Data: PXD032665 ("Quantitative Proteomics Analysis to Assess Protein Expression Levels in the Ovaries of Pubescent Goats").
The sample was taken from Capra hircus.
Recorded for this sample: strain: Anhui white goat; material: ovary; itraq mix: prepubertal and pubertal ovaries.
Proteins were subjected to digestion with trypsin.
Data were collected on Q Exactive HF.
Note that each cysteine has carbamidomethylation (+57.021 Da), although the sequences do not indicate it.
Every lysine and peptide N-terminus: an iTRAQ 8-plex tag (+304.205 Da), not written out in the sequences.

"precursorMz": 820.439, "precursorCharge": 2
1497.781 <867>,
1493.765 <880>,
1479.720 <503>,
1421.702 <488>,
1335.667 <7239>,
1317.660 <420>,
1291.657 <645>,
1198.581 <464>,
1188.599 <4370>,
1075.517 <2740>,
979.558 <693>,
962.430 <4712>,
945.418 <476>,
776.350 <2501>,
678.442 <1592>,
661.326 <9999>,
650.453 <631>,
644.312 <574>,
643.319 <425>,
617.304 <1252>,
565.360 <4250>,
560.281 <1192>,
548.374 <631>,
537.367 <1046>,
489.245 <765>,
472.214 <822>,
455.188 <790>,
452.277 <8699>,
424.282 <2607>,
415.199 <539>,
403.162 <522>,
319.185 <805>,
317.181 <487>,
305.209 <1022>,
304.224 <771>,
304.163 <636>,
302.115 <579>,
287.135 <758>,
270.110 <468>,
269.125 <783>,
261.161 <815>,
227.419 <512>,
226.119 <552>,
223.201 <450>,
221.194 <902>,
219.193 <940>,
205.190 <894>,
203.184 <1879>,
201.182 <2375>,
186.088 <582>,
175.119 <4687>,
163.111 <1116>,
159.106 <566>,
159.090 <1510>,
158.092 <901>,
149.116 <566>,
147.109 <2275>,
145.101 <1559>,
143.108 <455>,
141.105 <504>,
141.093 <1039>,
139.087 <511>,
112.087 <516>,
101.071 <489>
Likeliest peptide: FLIWDTAGQER (confidence 0.99)
Mods: only the fixed ones | Explained intensity: 62% | Bond coverage: 9 of 10 | Precursor neutral mass: 1638.863 Da | Residues whose order the peaks leave open: G8-Q9
Marked peaks: [(101.071, "immonium Q"), (112.087, "immonium R-NH3"), (158.092, "y1-NH3"), (159.090, "immonium W"), (175.119, "y1"), (186.088, "int GQ"), (287.135, "y2-NH3"), (302.115, "int WD"), (304.163, "y2"), (403.162, "int WDT"), (415.199, "y3-NH3"), (424.282, "a1"), (452.277, "b1"), (472.214, "y4-NH3"), (489.245, "y4"), (537.367, "a2"), (560.281, "y5"), (565.360, "b2"), (643.319, "y6-H2O"), (644.312, "y6-NH3"), (650.453, "a3"), (661.326, "y6"), (678.442, "b3"), (776.350, "y7"), (945.418, "y8-NH3"), (962.430, "y8"), (979.558, "b5"), (1075.517, "y9"), (1188.599, "y10")]